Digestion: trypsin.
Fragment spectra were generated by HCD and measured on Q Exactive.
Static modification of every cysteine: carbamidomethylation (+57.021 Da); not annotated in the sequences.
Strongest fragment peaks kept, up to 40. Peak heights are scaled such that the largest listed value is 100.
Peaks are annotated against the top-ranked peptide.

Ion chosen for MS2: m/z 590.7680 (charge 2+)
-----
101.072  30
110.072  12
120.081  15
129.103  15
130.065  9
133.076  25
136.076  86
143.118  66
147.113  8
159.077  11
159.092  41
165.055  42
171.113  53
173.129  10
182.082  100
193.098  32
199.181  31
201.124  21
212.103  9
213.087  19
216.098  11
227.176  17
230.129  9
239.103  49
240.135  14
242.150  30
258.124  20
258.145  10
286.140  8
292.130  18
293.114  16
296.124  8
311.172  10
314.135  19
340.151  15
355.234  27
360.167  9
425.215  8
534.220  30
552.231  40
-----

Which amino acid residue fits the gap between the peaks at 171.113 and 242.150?
A difference of 71.037 is observed; it matches alanine (A), residue mass 71.037.

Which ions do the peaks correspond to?
immonium Y 136.076, a2+ 143.118, internal-TG 159.077, immonium W 159.092, b2+ 171.113, y1+ 182.082, internal-NP 212.103, internal-PD 213.087, internal-AW-CO 230.129, y2+ 239.103, b3+ 242.150, internal-AW 258.124, internal-PDT-H2O 296.124, internal-PDT 314.135, y3+ 340.151, y5-H2O+ 534.220, y5+ 552.231

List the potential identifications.
AVAWSNPDTGY (secure, 99%)